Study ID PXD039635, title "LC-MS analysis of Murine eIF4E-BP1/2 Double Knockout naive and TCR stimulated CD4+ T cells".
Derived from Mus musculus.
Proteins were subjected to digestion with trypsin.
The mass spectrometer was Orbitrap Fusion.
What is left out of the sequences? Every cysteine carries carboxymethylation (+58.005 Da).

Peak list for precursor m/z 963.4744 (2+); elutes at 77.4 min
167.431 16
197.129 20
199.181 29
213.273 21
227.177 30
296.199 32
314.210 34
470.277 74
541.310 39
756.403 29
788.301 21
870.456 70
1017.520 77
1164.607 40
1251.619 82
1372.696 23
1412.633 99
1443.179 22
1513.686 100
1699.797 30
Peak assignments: 1699.80 [y15] | 227.18 [b2 +LL] | 199.18 [a2]
Ranked matches:
#1 LLQEKHDQAAESAQAMR 0.60
Neutral mass: 1924.934 Da